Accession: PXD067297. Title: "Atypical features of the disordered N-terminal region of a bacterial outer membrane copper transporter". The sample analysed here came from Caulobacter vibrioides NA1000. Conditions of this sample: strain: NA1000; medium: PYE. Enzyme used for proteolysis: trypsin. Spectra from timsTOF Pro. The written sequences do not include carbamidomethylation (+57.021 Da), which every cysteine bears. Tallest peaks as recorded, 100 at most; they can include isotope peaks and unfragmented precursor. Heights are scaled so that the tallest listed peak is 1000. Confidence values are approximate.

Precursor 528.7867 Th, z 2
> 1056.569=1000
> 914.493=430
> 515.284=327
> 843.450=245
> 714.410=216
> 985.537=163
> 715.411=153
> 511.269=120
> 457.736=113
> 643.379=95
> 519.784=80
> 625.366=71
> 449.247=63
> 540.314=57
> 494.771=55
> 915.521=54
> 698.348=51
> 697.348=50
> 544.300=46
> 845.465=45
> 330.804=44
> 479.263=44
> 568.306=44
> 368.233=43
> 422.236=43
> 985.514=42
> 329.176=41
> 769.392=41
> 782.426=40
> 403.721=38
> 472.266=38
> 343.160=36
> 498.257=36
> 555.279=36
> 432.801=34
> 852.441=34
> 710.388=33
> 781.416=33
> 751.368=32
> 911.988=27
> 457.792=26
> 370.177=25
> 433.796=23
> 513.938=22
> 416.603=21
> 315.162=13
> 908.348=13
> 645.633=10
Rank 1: AAAEAKPAAEK
Confidence: confident, 99%
Next best: none
Modifications: none | Molecular formula: C45H77N13O16 | Theoretical neutral mass: 1055.5611 Da | Precursor mass error: -2.2 ppm | Explained intensity: 70% | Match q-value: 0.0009 | Precursor neutral mass: 1055.559 Da | Order taken from the database: P7-A8, E10-K11
Annotated peaks: precursor+ at 1056.569; y9+ at 914.493; y5+ at 515.284; y8+ at 843.450; y7+ at 714.410; y10+ at 985.537; y7+ 13C at 715.411; y6+ at 643.379; precursor-H2O++ at 519.784; y6-H2O+ at 625.366; int. AKPA at 368.233; y8++ at 422.236; y3-H2O+ at 329.176; b4+ at 343.160; y5-NH3+ at 498.257; b8+ at 710.388; b9+ at 781.416